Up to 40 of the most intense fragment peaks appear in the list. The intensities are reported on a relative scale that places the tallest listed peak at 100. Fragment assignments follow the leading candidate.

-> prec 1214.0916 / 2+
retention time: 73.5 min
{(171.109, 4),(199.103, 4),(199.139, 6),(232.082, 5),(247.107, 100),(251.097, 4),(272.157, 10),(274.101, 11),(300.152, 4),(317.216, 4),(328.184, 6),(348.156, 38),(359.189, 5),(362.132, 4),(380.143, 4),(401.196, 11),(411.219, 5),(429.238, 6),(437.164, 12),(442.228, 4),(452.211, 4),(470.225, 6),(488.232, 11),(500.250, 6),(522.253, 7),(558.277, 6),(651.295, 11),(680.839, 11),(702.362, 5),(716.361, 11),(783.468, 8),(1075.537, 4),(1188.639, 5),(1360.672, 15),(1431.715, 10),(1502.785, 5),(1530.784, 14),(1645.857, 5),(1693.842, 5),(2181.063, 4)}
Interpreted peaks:
mz,ion
247.107,y2
274.101,int SEG
300.152,int EGL
328.184,b3
348.156,y3
362.132,int YSE-18
380.143,int YSE
411.219,b4-18
429.238,b4
437.164,int YSEG
500.250,y5-18
680.839,b12^2+
716.361,b13^2+
1075.537,b9
1188.639,b10
1360.672,b12
1431.715,b13
1502.785,a14
1530.784,b14
1693.842,b15
2181.063,b20
Top candidate: VVETFIDRDLGDAVYSEGLTPM
Assignment confidence: fairly confident
Also possible: -
Mods: none
Elemental formula: C107H167N25O37S
Mass error: +0.5 ppm
Bonds covered: 10 of 21
Taxon: Pseudomonas phage
Measured neutral mass: 2426.169 Da
Termini: one end was not made by the enzyme
Residues the ladder does not order: V1-E3, F5-D9, G11-D12, S16-L19, P21-M22

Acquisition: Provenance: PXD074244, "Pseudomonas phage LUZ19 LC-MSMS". Source organism: Pseudomonas phage LUZ19. Enzymatic digestion was performed using trypsin. Source instrument: impact II.